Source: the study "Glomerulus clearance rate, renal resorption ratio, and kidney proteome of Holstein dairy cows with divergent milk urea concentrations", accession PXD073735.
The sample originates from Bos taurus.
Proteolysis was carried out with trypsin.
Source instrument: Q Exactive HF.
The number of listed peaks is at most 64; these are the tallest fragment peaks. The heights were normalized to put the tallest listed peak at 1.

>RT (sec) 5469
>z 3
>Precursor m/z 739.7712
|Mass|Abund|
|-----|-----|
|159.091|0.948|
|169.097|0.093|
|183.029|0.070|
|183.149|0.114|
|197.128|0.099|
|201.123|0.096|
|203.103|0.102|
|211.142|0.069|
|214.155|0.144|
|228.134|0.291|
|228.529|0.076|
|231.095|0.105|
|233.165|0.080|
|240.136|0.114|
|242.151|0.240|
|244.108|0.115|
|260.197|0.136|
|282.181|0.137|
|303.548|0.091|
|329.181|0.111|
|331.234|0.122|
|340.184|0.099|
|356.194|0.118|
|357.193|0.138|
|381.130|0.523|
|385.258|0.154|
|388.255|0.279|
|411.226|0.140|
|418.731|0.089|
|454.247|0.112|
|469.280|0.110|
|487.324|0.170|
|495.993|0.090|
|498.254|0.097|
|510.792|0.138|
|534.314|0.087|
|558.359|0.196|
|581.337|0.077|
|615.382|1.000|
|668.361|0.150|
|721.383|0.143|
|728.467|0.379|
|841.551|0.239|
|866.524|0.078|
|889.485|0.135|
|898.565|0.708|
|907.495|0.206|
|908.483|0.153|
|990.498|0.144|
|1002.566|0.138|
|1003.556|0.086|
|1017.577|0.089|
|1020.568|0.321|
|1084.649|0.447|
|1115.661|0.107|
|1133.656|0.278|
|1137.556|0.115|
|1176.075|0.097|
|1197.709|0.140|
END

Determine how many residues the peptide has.
It has 22 residues.

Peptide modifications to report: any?
No, there is none to report.

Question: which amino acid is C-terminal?
It is lysine (K).

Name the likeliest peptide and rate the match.
QLSPLEAPALLWGLLGAVGAIK
Probability: 0.99
Close rivals: none found

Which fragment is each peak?
159.091	imm. W
169.097	internal-AP
183.149	internal-PL-CO
201.123	internal-LS
211.142	internal-PL
214.155	a2+
228.134	internal-GAV
240.136	internal-APA
242.151	b2+
244.108	internal-WG
260.197	y2+
282.181	internal-PAL
329.181	b3+
331.234	y3+
340.184	internal-PLE
357.193	internal-LWG
388.255	y4+
411.226	internal-PLEA
487.324	y5+
534.314	y11-NH3++
558.359	y6+
615.382	y7+
668.361	b6+
721.383	b7-H2O+
728.467	y8+
841.551	y9+
889.485	b9-H2O+
898.565	y10+
907.495	b9+
1002.566	b10-H2O+
1020.568	b10+
1084.649	y11+
1133.656	b11+